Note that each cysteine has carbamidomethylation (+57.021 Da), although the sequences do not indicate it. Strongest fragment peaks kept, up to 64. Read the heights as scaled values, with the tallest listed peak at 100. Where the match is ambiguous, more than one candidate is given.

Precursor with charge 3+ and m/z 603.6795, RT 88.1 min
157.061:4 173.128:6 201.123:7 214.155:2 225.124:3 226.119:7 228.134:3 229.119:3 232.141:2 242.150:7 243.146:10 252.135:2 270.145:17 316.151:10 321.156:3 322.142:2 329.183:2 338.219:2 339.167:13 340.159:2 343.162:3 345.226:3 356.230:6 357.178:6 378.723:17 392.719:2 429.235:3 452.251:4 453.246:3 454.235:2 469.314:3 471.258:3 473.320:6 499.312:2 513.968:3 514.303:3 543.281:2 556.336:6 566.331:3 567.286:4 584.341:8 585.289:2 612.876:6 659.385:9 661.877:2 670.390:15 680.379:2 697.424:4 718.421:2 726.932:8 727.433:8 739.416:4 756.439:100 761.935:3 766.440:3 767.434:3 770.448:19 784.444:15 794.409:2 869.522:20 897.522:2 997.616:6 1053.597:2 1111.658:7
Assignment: (+27.99)-QLSLDINKLPGEKLGR
ID confidence: fairly high, 85%
Also possible: something else (very low, 15%)
Modifications: formylation on the N-terminus
Mass error: +0.6 ppm
Share of listed intensity explained: 84%
Backbone bonds with an ion: 13 of 15
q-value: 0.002
Order taken from the database: G11-E12, G15-R16
Ions assigned:
157.061 4 b1
173.128 6 internal-LS-CO
201.123 7 internal-LS
214.155 2 none
225.124 3 none
226.119 7 none
228.134 3 internal-IN
229.119 3 internal-LD
232.141 2 y2
242.150 7 a2
243.146 10 internal-NK
252.135 2 b2-H2O
270.145 17 b2
316.151 10 internal-SLD
321.156 3 none
322.142 2 none
329.183 2 a3
338.219 2 none
339.167 13 b3-H2O
340.159 2 none
343.162 3 internal-DIN
345.226 3 y3
356.230 6 internal-INK
357.178 6 b3
378.723 17 y7^2+
392.719 2 none
429.235 3 internal-LSLD
452.251 4 b4-H2O
453.246 3 none
454.235 2 none
469.314 3 internal-INKL
471.258 3 internal-DINK
473.320 6 y4
499.312 2 y9^2+
513.968 3 y14^3+
514.303 3 y14^3+ isotope
543.281 2 none
556.336 6 y10^2+
566.331 3 none
567.286 4 none
584.341 8 none
585.289 2 b5
612.876 6 y11^2+
659.385 9 y6
661.877 2 y12-NH3^2+
670.390 15 y12^2+
680.379 2 none
697.424 4 none
718.421 2 y13-NH3^2+
726.932 8 y13^2+
727.433 8 y13^2+ isotope
739.416 4 y7-NH3
756.439 100 y7
761.935 3 y14-NH3^2+
766.440 3 none
767.434 3 none
770.448 19 y14^2+
784.444 15 none
794.409 2 b7-H2O
869.522 20 y8
897.522 2 none
997.616 6 y9
1053.597 2 b9
1111.658 7 y10

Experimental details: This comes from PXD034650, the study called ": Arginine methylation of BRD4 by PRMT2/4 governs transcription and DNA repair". Sample organism: Homo sapiens. Sample conditions: strain: HEK293T; material: Myc-BRD4 immunoprecipitate gel band; genotype: overexpression of Myc-BRD4. Cleavage enzyme: trypsin. Instrument: Orbitrap Fusion Lumos (fragmentation by HCD).